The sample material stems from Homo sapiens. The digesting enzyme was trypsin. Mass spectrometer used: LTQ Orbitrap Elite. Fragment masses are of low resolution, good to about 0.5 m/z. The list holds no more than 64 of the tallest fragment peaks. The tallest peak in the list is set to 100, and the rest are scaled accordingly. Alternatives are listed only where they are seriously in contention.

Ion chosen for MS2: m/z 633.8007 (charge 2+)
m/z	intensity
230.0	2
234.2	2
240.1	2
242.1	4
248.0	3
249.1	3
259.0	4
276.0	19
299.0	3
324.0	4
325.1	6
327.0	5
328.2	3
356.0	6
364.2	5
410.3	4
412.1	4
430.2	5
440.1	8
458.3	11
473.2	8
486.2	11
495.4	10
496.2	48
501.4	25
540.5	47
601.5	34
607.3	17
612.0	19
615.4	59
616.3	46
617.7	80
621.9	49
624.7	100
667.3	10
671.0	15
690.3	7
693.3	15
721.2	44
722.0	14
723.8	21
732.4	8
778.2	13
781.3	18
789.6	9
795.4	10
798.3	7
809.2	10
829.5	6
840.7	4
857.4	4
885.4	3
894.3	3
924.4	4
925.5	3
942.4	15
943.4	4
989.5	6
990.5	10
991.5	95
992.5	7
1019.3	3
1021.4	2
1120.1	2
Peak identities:
- a2, 248.0
- b2, 276.0
- y3, 325.1
- a4, 458.3
- b4, 486.2
- y10++, 496.2
- p-H2O++, 624.7
- y7, 667.3
- b6, 671.0
- y8, 781.3
- y9, 894.3
- b9-H2O, 924.4
- b9, 942.4
- b9 isotope, 943.4
- y10, 991.5
- y10 isotope, 992.5
Proposed peptides: {"DC(cam)PLNAEAASSK(+4)": "firm, 99%"}
Elemental formula: C50H79[2H]4N15O21S | Error: +0.7 ppm | Share of listed intensity explained: 36% | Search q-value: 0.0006 | Source protein: AP-1 complex subunit beta-1 (AP1B1, Q10567) | Location: 865-876 | Protein's organism: Homo sapiens | Observed mass: 1265.587 Da | Order not fixed by the main ion series: D1-C2, E7-A9, S10-K12